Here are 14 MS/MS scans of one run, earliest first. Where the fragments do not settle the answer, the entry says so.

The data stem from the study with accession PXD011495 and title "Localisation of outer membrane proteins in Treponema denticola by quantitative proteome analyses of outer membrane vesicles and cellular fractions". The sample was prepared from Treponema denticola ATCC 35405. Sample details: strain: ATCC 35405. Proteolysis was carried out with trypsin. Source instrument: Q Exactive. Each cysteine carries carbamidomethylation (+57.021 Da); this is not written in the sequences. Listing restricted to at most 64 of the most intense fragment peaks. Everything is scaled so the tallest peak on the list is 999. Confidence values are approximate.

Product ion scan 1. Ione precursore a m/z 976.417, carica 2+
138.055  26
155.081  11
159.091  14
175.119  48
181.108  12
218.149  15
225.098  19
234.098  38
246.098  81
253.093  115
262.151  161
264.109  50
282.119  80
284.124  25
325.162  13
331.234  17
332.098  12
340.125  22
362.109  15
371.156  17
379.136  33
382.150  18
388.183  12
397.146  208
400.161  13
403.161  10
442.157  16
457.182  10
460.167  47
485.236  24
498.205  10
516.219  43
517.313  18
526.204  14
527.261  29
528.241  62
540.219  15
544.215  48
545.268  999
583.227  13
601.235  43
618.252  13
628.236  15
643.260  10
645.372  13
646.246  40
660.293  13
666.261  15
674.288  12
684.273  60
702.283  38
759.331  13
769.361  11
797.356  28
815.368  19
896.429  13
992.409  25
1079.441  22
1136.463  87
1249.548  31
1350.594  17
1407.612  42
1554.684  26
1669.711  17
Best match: GSHDFGTIGSGGSMDPGESR picked at isotope +1 (99%)
Protein match: Oligopeptide/dipeptide ABC transporter, peptide-binding protein (TDE_1273, Q73N82) | Species: Treponema denticola | Residues the ladder does not order: G1-H3, G11-M14, P16-E18
Fragment matches:
  545.27 y5
  397.15 b4
  262.15 y2
  253.09 HD internal
  1136.46 y12
  282.12 b3
  528.24 y5-17
  684.27 b7-18
  264.11 b3-18
  544.22 b5
  175.12 y1
  601.24 b6
  516.22 a5
  1407.61 y15
  702.28 b7
  379.14 b4-18
  1249.55 y13
  527.26 y5-18
  797.36 b8-18
  1554.68 y16
  284.12 PGE internal
  992.41 y10
  340.13 SHD internal
  1079.44 y11
  225.10 SH internal
  815.37 b8
  1350.59 y14
  371.16 PGES internal
  1669.71 y17
  540.22 y11^2
  526.20 b5-18
  400.16 HDF internal
  583.23 b6-18
  660.29 y6
  674.29 a7
  155.08 PG internal
  457.18 HDFG internal

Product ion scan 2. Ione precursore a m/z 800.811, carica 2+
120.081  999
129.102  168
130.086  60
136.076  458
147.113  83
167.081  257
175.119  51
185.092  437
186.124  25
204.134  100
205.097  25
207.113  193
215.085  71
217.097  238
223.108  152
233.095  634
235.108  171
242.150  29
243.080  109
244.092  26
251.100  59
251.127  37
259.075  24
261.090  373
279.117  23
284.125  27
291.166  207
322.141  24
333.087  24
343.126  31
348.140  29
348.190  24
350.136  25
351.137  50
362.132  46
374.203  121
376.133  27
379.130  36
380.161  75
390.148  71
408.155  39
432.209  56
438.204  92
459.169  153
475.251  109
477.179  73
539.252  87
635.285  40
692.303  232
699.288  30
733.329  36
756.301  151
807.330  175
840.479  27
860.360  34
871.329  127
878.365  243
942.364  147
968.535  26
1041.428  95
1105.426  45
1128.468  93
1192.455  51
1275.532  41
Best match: EMFSYADGCTM[Oxidation]SGK picked at isotope +1 (99%)
Protein match: Tyrosine phenol-lyase (tpl, Q73NN4) | Species: Treponema denticola | Residues the ladder does not order: E1-M2
Fragment matches:
  120.08 imm. F
  233.10 a2
  136.08 imm. Y
  261.09 b2
  878.37 y9-64
  217.10 FS-18 internal
  692.30 y7-64
  291.17 y3
  207.11 FS-28 internal
  807.33 y8-64
  235.11 FS internal
  129.10 y1-18
  756.30 y7
  942.36 y9
  871.33 y8
  374.20 y4-64
  243.08 b2-18
  475.25 y5-64
  204.13 y2
  1041.43 y10-64
  1128.47 y11-64
  438.20 y4
  539.25 y5
  147.11 y1
  380.16 a3
  477.18 b4-18
  390.15 b3-18
  130.09 y1-17
  1192.46 y11
  1105.43 y10
  1275.53 y12-64
  635.29 y6-64
  408.16 b3
  699.29 y6
  244.09 ADG internal
  186.12 y2-18
  350.14 YAD internal
  333.09 DGC internal
  322.14 SYA internal
  279.12 MF internal

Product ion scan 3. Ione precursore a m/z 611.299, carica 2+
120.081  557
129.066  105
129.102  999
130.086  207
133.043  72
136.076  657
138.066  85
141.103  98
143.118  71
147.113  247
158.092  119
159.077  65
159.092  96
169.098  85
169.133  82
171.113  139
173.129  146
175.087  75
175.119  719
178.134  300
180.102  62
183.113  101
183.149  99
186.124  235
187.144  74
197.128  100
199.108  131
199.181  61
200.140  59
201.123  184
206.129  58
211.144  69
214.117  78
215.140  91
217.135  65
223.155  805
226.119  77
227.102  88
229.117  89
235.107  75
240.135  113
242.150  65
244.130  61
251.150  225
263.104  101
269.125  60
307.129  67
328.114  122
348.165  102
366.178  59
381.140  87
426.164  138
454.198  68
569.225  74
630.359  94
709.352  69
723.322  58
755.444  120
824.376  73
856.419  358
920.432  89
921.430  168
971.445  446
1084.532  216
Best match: HIDFYE[Methyl]VER (45%); or HIDFYEVE[Methyl]R (45%)
The peaks do not settle the modification site.
Protein match: Large ribosomal subunit protein bL25 (rplY, Q73N16) | Species: Treponema denticola
Fragment matches for the first candidate:
  223.16 a2
  175.12 y1
  136.08 imm. Y
  120.08 imm. F
  971.45 y7
  856.42 y6
  251.15 b2
  1084.53 y8
  201.12 ID-28 internal
  426.16 DFY internal
  158.09 y1-17
  348.17 b3-18
  263.10 DF internal
  229.12 ID internal
  235.11 DF-28 internal
  569.23 DFYE[Methyl] internal
  709.35 y5
  454.20 FYE[Methyl] internal
  307.13 YE[Methyl] internal
  366.18 b3

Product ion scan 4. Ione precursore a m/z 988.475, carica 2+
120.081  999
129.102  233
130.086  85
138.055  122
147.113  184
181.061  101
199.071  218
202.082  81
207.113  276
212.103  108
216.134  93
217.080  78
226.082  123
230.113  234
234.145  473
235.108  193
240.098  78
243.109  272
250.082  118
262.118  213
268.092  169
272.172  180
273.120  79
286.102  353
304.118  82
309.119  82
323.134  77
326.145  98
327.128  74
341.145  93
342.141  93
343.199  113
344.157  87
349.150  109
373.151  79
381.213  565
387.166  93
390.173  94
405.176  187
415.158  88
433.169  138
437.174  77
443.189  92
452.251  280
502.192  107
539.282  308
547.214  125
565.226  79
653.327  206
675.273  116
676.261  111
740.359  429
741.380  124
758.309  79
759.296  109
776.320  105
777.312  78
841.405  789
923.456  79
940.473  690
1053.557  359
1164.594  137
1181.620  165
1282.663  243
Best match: ESSFNQTQIVTSNSAFSK picked at isotope +1 (99%)
Protein match: Lipoprotein (TDE_0223, Q73R68) | Species: Treponema denticola | Residues the ladder does not order: F4-N5
Fragment matches:
  120.08 imm. F
  841.41 y8
  940.47 y9
  381.21 y3
  234.15 y2
  740.36 y7
  1053.56 y10
  286.10 b3-18
  539.28 y5
  452.25 y4
  207.11 SF-28 internal
  243.11 NQ internal
  1282.66 y12
  230.11 QT internal
  129.10 y1-18
  199.07 b2-18
  262.12 FN internal
  653.33 y6
  235.11 SF internal
  147.11 y1
  1181.62 y11
  433.17 b4-18
  1164.59 y11-17
  547.21 b5-18
  675.27 b6-18
  343.20 TQI internal
  676.26 b6-17
  349.15 SFN internal
  212.10 QT-18 internal
  776.32 b7-18
  326.15 NQT-18 internal
  216.13 y2-18
  344.16 NQT internal
  130.09 y1-17
  304.12 b3
  202.08 SN internal
  273.12 NSA internal
  565.23 b5
  923.46 y17^2
  217.08 b2
  777.31 b7-17

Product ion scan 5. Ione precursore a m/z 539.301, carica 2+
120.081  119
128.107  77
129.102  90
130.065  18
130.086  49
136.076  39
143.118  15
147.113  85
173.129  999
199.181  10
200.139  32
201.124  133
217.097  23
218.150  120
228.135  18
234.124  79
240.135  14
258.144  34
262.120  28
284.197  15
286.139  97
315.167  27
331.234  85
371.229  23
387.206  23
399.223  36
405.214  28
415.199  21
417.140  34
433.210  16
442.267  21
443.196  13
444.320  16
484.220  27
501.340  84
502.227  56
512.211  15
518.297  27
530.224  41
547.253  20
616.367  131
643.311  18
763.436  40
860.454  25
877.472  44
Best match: SINFN[Deamidated]GLIAK (99%)
Protein match: Large ribosomal subunit protein uL13 (rplM, Q73PE7) | Species: Treponema denticola | Residues the ladder does not order: S1-I2
Fragment matches:
  173.13 a2
  201.12 b2
  616.37 y6
  218.15 y2
  120.08 imm. F
  286.14 N[Deamidated]GL internal
  129.10 y1-18
  331.23 y3
  147.11 y1
  501.34 y5
  234.12 NF-28 internal
  130.09 y1-17
  877.47 y8
  763.44 y7
  399.22 N[Deamidated]GLI internal
  200.14 y2-18
  262.12 NF internal
  315.17 b3
  860.45 b8
  228.14 IN internal
  433.21 FN[Deamidated]GL internal
  444.32 y4
  284.20 GLI internal

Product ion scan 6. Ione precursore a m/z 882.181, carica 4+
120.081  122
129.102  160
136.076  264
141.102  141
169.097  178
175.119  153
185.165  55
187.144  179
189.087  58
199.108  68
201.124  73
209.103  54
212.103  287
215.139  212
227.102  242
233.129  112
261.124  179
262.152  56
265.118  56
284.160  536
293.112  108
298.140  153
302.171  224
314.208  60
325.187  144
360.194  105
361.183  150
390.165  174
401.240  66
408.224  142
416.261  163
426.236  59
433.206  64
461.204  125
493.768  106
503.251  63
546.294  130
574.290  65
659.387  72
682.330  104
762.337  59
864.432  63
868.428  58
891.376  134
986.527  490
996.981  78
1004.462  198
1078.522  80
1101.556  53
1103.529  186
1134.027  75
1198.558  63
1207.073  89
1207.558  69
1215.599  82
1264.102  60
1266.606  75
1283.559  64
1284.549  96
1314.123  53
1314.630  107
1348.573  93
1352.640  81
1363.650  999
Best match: APEYLPNLTIEQ[Deamidated]YGEAHFVHNDPTEKDIQR (55%); or APEYLPNLTIEQYGEAHFVHNDPTEKDIQR picked at isotope +1 (25%); or APEYLPN[Deamidated]LTIEQYGEAHFVHNDPTEKDIQR (15%)
Protein match: corrinoid adenosyltransferase (cobO, Q73R81) | Species: Treponema denticola
Fragment matches for the first candidate:
  986.53 y8
  136.08 imm. Y
  169.10 b2
  390.17 PEY internal
  416.26 y3
  175.12 y1
  298.14 b3
  325.19 LPN internal
  141.10 a2
  546.29 a5
  461.20 b4
  120.08 imm. F
  1314.63 y22^2
  493.77 y8^2
  1215.60 y10
  1078.52 y18^2
  996.98 y17^2
  1134.03 y19-18^2
  659.39 y5
  1207.56 y20^2
  574.29 b5
  433.21 a4
  503.25 PEYL internal
  1264.10 y21^2
  426.24 PNLT internal
  868.43 y14^2
  1101.56 y9

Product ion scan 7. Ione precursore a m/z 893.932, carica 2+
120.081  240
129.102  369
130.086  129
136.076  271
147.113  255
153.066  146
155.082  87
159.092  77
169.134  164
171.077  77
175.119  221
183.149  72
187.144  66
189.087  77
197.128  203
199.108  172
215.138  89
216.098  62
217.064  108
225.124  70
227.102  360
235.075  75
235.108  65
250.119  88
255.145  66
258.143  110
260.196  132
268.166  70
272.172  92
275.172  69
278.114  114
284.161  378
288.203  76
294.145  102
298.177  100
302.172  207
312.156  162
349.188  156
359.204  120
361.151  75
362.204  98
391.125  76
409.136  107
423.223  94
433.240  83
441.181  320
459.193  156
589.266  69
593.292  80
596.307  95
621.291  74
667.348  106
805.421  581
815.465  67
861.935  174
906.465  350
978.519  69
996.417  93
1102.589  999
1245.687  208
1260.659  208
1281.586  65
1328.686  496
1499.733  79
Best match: STLMVNMDGAVAYASQK picked at isotope +1 (99%)
Protein match: DNA polymerase III subunit alpha (dnaE, Q73IZ1) | Species: Treponema denticola | Residues the ladder does not order: S1-T2, M4-V11
Fragment matches:
  284.16 b3-18
  129.10 y1-18
  136.08 imm. Y
  147.11 y1
  302.17 b3
  130.09 y1-17
  258.14 y2-17
  667.35 y6
  362.20 y3
  596.31 y5
  433.24 y4
  171.08 b2-18
  189.09 b2
  275.17 y2

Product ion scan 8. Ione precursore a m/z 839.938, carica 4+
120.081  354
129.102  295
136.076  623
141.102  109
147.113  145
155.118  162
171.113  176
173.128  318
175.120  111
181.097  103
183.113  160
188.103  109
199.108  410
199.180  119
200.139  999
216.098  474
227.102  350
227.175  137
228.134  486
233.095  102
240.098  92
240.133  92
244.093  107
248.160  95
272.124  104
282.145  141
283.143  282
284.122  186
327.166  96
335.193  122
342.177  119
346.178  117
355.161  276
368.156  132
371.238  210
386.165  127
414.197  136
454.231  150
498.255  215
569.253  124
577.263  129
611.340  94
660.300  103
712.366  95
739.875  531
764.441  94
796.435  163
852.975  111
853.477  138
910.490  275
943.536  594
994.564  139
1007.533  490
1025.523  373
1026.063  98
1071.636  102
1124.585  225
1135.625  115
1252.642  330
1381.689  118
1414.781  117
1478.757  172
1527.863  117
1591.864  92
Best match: NINTTSVPTTN[Deamidated]YTMLIINTQKPYM[Oxidation]TKPVR (65%); or NINTTSVPTTNYTMLIINTQKPYM[Oxidation]TKPVR picked at isotope +1 (25%)
The extra dalton could be deamidation or an isotope peak.
Protein match: Oligopeptide/dipeptide ABC transporter, peptide-binding protein (TDE_1273, Q73N82) | Species: Treponema denticola
Fragment matches for the first candidate:
  200.14 a2
  136.08 imm. Y
  943.54 y8-64
  1007.53 y8
  228.13 b2
  910.49 y7
  371.24 y3
  796.44 y13^2
  853.48 y14^2+i
  342.18 b3
  346.18 TML internal
  1414.78 y12-64
  1527.86 y13-64
  1135.63 y9
  175.12 y1
  852.98 y14^2
  1071.64 y9-64
  712.37 b7-18
  1591.86 y13

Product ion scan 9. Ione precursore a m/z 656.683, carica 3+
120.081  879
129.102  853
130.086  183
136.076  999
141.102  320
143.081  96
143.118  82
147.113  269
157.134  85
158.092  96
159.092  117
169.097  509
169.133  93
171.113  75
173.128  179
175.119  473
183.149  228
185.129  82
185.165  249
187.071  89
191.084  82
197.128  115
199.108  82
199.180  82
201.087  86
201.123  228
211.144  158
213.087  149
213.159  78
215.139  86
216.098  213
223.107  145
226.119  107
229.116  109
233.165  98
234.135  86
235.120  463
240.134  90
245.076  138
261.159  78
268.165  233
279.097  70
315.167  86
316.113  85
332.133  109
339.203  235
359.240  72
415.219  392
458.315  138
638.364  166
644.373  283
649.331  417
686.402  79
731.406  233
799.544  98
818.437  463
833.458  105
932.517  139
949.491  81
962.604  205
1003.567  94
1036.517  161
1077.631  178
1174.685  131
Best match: TNVKVEFLSMSSGEVLAR picked at isotope +1 (99%)
Protein match: ABC transporter, periplasmic substrate-binding protein (TDE_0386, Q73QQ7) | Species: Treponema denticola | Residues the ladder does not order: T1-N2, K4-F7, S9-S11, G13-E14, L16-A17
Fragment matches:
  120.08 imm. F
  175.12 y1
  818.44 b7
  644.37 y6
  731.41 y7
  216.10 b2
  1036.52 y10
  458.32 y4
  158.09 y1-17
  315.17 b3
  359.24 y3

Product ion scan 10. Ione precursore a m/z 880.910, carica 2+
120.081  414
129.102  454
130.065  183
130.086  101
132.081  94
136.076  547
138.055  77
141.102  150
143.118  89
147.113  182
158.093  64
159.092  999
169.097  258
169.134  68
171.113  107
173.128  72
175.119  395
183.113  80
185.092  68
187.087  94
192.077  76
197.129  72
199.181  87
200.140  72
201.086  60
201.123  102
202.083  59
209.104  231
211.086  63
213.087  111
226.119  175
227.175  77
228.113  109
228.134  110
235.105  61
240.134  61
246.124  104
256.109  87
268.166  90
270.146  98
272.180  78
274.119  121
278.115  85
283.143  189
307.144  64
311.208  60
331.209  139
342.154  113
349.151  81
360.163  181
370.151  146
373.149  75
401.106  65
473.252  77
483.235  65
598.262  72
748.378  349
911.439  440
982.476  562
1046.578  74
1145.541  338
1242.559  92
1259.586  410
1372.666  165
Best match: GGSWLNYAYGCTVGVR picked at isotope +1 (90%)
Protein match: Sulfatase-modifying factor enzyme-like domain-containing protein (TDE_2101, Q73KW6) | Species: Treponema denticola | Residues the ladder does not order: G1-S3, G10-V13, G14-V15
Fragment matches:
  159.09 imm. W
  982.48 y9
  136.08 imm. Y
  911.44 y8
  1259.59 y11
  175.12 y1
  748.38 y7
  1145.54 y10
  1372.67 y12
  370.15 b4-18
  331.21 y3
  274.12 SW internal
  228.13 LN internal
  246.12 SW-28 internal
  201.12 TV internal
  1242.56 y11-17
  256.11 SW-18 internal
  278.12 NY internal
  349.15 NYA internal
  183.11 TV-18 internal
  200.14 LN-28 internal
  173.13 TV-28 internal
  598.26 b6-17
  483.24 b5-18
  158.09 y1-17
  202.08 b3

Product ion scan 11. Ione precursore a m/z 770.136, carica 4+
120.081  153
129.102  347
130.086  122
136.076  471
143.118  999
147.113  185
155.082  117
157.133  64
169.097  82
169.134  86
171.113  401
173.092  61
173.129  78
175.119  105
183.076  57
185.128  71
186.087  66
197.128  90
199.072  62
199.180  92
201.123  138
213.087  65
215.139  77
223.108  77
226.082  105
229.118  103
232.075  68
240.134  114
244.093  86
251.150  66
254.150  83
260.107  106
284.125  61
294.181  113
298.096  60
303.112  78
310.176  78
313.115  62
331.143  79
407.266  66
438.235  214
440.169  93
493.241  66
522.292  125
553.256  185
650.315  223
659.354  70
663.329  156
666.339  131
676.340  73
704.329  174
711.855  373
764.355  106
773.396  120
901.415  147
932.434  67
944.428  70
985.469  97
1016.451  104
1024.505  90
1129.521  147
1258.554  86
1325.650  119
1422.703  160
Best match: AVENADYIIHCAAIIPPVIDHNPDAGYK picked at isotope +1 (85%)
Protein match: Conserved domain protein (TDE_1038, Q73NW4) | Species: Treponema denticola | Residues the ladder does not order: A1-V2, E3-I15, P17-V18, A25-G26
Fragment matches:
  143.12 a2
  136.08 imm. Y
  171.11 b2
  711.86 y13^2
  129.10 y1-18
  650.32 y6
  438.24 y4
  147.11 y1
  553.26 y5
  1422.70 y13
  663.33 y12^2
  1129.52 y10
  901.42 y8
  201.12 VE-28 internal
  522.29 PPVID internal
  130.09 y1-17
  1325.65 y12
  294.18 PPV internal
  764.36 y7
  226.08 EN-18 internal
  1016.45 y9
  229.12 VE internal
  440.17 HCAA internal
  197.13 PV internal
  169.13 PV-28 internal
  244.09 EN internal
  303.11 CAA internal
  310.18 y2
  676.34 PVIDHN internal
  185.13 AI internal
  659.35 PPVIDH internal
  232.08 CA internal
  186.09 NA internal
  407.27 IPPV internal
  251.15 IH internal
  213.09 PD internal
  157.13 AI-28 internal
  284.13 PDA internal
  298.10 HC internal

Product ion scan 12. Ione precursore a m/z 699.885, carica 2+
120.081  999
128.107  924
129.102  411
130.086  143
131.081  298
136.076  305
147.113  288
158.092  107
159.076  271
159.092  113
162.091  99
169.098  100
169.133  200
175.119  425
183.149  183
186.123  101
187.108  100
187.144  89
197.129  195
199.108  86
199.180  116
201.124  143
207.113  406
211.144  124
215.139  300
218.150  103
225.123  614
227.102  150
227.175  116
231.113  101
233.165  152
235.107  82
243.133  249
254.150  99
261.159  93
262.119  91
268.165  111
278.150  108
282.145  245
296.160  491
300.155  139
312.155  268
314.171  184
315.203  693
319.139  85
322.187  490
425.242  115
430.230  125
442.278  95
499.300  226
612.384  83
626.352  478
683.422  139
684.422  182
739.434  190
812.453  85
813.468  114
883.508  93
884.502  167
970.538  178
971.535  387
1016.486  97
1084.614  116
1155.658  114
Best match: [Acetyl]-ISGFNVLPVDPAK (90%)
Protein match: Dicarboxylate transporter, periplasmic dicarboxylate-binding protein, putative (TDE_1020, Q73NY1) | Species: Treponema denticola | Residues the ladder does not order: I1-S2, F4-V6, P8-V9
Fragment matches:
  120.08 imm. F
  128.11 a1
  315.20 y3
  225.12 b2-18
  626.35 y6
  129.10 y1-18
  215.14 a2
  147.11 y1
  312.16 PVD internal
  243.13 b2
  282.15 b3-18
  739.43 y7
  130.09 y1-17
  201.12 y2-17
  300.16 b3
  430.23 y4
  425.24 LPVD internal
  218.15 y2
  319.14 GFN internal

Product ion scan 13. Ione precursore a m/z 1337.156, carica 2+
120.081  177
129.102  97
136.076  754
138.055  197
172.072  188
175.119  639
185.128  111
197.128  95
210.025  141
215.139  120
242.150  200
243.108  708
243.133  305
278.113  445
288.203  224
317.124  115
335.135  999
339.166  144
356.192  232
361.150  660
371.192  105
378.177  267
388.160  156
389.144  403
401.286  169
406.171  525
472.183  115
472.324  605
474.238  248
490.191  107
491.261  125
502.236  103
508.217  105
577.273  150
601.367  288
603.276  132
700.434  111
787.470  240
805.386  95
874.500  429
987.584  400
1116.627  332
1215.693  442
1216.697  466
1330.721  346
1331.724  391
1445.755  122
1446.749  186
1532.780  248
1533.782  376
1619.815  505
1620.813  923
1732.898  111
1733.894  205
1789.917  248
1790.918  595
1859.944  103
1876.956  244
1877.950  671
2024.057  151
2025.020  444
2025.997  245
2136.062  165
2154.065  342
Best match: YNGAIEFSGLSSDDVELSSVEALLR picked at isotope +2 (99%)
Protein match: BNR domain protein (TDE_2709, Q73J67) | Species: Treponema denticola | Residues the ladder does not order: Y1-N2, I5-F7
Fragment matches:
  335.14 b3
  1620.81 y15+i
  136.08 imm. Y
  243.11 NGA internal
  1877.95 y18+i
  175.12 y1
  472.32 y4
  1790.92 y17+i
  406.17 b4
  1619.82 y15
  1216.70 y11+i
  278.11 b2
  1215.69 y11
  874.50 y8
  389.14 b4-17
  987.58 y9
  1331.72 y12+i
  1533.78 y14+i
  1330.72 y12
  1116.63 y10
  243.13 IE internal
  601.37 y5
  378.18 a4
  1532.78 y14
  1789.92 y17
  1876.96 y18
  787.47 y7
  356.19 NGAI internal
  288.20 y2
  1733.89 y16+i
  242.15 GAI internal
  172.07 NG internal
  1446.75 y13+i
  120.08 imm. F
  401.29 y3
  388.16 b4-18
  1445.76 y13
  215.14 IE-28 internal
  317.12 b3-18
  1732.90 y16
  185.13 AI internal
  700.43 y6
  371.19 GAIE internal

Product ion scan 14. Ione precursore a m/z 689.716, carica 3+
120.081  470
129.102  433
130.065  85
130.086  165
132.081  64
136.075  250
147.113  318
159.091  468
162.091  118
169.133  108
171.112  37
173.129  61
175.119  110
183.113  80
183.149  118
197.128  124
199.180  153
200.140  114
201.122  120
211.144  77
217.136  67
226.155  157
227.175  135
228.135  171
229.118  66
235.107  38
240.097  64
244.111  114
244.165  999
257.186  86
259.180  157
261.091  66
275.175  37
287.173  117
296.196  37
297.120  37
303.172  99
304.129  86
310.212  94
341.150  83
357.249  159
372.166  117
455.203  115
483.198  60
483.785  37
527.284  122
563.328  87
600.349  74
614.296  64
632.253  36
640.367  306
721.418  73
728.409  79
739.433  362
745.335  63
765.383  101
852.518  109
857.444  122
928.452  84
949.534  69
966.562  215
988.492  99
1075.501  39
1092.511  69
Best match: not identified